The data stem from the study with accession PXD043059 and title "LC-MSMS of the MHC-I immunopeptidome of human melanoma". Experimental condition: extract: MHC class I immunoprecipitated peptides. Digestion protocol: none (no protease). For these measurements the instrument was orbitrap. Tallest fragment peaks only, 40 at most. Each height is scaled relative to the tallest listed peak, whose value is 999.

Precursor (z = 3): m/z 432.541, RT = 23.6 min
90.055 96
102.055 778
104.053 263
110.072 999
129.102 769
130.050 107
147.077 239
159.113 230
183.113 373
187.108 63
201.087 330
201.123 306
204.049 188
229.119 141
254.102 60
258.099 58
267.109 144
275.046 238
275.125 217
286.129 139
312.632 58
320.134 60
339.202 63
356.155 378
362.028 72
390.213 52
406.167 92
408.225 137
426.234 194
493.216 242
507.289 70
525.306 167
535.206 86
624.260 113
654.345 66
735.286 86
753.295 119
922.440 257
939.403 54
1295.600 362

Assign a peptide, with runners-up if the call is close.
EVKSVEMHHEA
How sure: firm

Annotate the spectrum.
90.055 (y1) | 356.155 (y3) | 493.216 (y4) | 624.260 (y5) | 312.632 (y5^2) | 753.295 (y6) | 939.403 (y8) | 229.119 (b2) | 201.087 (y2-H2O) | 735.286 (y6-H2O) | 339.202 (b3-H2O) | 426.234 (b4-H2O) | 525.306 (b5-H2O) | 654.345 (b6-H2O) | 922.440 (b8-H2O) | 102.055 (a1) | 201.123 (a2) | 1295.600 (p) | 159.113 (internal SV-CO) | 187.108 (internal SV) | 267.109 (internal HE) | 275.125 (internal HH) | 406.167 (internal MHH) | 535.206 (internal EMHH) | 104.053 (imm(M)) | 110.072 (imm(H))

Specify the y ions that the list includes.
y1, y3, y4, y5, y6 and y8.

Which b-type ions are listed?
b2.

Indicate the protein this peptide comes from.
Elongation factor 1-alpha 1 (EEF1A1, P68104), residues 288 to 298; the same sequence is also encoded elsewhere (other genes: 2).